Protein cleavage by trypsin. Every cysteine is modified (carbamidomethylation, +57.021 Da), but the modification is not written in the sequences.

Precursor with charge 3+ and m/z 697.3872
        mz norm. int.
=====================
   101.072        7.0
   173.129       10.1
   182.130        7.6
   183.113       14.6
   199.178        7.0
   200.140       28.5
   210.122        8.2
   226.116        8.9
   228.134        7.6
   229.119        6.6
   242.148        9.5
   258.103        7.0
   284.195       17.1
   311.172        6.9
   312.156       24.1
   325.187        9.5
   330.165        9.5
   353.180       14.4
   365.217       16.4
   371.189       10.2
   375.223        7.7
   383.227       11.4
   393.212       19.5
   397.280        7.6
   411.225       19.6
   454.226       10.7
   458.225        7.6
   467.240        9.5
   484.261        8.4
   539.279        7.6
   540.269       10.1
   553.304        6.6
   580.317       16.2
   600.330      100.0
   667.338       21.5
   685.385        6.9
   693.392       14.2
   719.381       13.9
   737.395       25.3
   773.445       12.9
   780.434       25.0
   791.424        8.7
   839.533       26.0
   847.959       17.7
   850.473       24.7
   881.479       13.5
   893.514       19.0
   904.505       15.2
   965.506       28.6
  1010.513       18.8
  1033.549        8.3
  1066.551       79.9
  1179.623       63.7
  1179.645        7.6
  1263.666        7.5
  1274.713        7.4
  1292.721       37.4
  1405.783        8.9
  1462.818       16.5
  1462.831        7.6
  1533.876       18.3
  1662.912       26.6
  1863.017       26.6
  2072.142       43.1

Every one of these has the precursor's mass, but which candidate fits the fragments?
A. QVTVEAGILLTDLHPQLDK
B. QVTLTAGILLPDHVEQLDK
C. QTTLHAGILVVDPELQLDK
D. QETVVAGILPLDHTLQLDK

It's A: QVTVEAGILLTDLHPQLDK. Matched fragment ions of the b and y series: 15 for A, 4 for B, 1 for C and 8 for D.

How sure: confident
Peak labels:
- 101.072: a1
- 200.140: a2
- 210.122: b2-H2O
- 228.134: b2
- 229.119: int. VE
- 242.148: int. QL
- 284.195: int. GIL
- 311.172: b3-H2O
- 312.156: b3-NH3
- 330.165: int. TVE
- 375.223: y3
- 397.280: int. GILL
- 411.225: b4-NH3
- 454.226: int. PQLD
- 539.279: b5-H2O
- 540.269: b5-NH3
- 600.330: y5
- 667.338: b7-H2O
- 719.381: y6-H2O
- 737.395: y6
- 780.434: b8-H2O
- 850.473: y7
- 881.479: y16++
- 893.514: b9-H2O
- 965.506: y8
- 1066.551: y9
- 1179.645: y10
- 1274.713: y11-H2O
- 1292.721: y11
- 1405.783: y12
- 1462.831: y13
- 1533.876: y14
- 1662.912: y15
- 1863.017: y17